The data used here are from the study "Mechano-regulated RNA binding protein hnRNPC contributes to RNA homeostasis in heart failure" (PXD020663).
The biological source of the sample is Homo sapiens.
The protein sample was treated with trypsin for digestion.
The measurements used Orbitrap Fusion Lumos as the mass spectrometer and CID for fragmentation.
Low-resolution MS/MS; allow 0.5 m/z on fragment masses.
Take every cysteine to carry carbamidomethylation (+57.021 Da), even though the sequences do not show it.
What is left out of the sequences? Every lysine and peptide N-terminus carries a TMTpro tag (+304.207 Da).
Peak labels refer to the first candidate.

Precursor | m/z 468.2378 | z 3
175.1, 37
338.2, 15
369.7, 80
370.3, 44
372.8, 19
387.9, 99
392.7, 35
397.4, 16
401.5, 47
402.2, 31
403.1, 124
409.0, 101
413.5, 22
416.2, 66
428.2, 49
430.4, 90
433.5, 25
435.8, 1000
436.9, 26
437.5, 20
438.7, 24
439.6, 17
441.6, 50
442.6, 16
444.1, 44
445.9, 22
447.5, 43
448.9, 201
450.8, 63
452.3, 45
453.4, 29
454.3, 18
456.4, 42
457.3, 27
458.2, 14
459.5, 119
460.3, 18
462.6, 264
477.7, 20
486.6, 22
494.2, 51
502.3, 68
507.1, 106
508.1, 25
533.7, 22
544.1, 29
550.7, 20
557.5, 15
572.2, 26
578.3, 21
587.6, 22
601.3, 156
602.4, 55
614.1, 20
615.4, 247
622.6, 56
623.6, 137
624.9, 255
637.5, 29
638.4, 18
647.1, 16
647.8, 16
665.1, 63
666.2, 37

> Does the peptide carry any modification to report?
Nope.

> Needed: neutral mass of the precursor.
Applying (m/z − 1.00728) × 3 yields 1401.692 Da.

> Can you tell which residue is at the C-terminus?
R, arginine.

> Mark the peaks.
m/z 175.1: y1
m/z 416.2: y4
m/z 430.4: b6++
m/z 448.9: y9++
m/z 507.1: b2
m/z 508.1: b2 isotope
m/z 544.1: y5
m/z 578.3: b3
m/z 601.3: y6
m/z 602.4: y6 isotope
m/z 665.1: b4

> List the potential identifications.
{"SDASHGQSGPR": "confident"}

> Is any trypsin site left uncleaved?
No missed cleavages.

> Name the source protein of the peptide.
Filaggrin (FLG, P20930), residues 1528 to 1538.